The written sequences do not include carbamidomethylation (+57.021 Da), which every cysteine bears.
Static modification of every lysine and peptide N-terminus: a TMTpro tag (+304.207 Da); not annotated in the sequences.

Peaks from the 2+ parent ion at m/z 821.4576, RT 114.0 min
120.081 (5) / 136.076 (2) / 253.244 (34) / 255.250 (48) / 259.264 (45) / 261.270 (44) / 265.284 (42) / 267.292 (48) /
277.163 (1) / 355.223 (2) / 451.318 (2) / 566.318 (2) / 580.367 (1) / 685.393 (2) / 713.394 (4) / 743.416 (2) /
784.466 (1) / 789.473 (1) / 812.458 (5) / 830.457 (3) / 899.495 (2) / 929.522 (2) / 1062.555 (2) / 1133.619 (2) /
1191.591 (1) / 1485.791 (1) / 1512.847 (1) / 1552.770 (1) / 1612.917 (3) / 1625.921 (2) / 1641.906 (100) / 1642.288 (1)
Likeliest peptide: GFGFVSYEK
How sure: good
Molecular formula: C66[13C]14H118N12[15N]4O20 | Precursor error: -3.2 ppm | Matched intensity: 33% | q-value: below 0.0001 | Precursor neutral mass: 1640.901 Da
Assignments: immonium F (120.081), immonium Y (136.076), y1 (451.318), b3 (566.318), y2 (580.367), a4 (685.393), b4 (713.394), y3 (743.416), a5 (784.466), b5 (812.458), y4 (830.457), b6 (899.495), y5 (929.522), b7 (1062.555), y7 (1133.619), b8 (1191.591), parent (1641.906)

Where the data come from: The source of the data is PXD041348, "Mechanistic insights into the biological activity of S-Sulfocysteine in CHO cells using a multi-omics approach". This one is from Cricetulus griseus. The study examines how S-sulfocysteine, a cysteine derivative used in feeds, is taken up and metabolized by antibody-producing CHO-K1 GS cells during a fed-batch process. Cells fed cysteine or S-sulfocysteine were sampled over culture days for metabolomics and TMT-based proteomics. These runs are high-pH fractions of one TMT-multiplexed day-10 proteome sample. Recorded for this sample: run type: fraction series; strain: CHO-K1 GS; material: cells; extract: tryptic peptides, high pH reversed-phase fraction; fraction: fraction 4. Proteins were proteolysed with trypsin. Acquisition was done on timsTOF Pro.